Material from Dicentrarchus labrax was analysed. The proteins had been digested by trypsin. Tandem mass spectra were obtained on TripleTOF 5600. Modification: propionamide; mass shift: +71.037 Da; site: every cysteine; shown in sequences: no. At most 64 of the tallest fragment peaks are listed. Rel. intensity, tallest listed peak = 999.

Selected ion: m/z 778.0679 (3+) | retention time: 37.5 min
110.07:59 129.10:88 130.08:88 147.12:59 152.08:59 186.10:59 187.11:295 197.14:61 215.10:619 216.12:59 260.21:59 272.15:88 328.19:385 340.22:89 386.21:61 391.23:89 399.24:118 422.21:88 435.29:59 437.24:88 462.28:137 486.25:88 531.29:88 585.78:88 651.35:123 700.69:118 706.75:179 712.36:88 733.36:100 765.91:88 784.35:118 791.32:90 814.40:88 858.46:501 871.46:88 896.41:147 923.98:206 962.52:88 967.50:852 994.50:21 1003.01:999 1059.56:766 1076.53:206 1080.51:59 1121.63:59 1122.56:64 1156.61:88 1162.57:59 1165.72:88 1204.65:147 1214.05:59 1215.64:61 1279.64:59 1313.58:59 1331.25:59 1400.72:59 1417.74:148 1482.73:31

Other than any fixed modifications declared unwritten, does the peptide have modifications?
None to report.

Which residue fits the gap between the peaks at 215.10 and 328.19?
The separation is 113.09, consistent with leucine or isoleucine (L/I) at residue mass 113.08.

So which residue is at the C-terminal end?
Lysine, symbol K.

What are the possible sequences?
DVLASMGQLNVKNEELEAMIK
Certainty: very high, 99%

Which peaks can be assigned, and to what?
147.12 (y1) | 391.23 (y3) | 462.28 (y4) | 1076.53 (y9) | 1417.74 (y12) | 765.91 (y13 2+) | 858.46 (y15 2+) | 923.98 (y16 2+) | 967.50 (y17 2+) | 1003.01 (y18 2+) | 1059.56 (y19 2+) | 215.10 (b2) | 328.19 (b3) | 486.25 (b5) | 1400.72 (y12-NH3) | 994.50 (y18-NH3 2+) | 784.35 (b8-H2O) | 1482.73 (b14-NH3) | 187.11 (a2)

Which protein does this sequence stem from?
Myosin light chain, phosphorylatable, fast skeletal muscle a (A0A8C4ETU2), residues 76 to 96 (other genes whose proteins hold it: 1).

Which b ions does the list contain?
b2, b3 and b5.

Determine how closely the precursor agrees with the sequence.
Expected m/z 778.0677; deviation +0.2 ppm.

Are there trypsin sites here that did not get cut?
1 missed, following K12.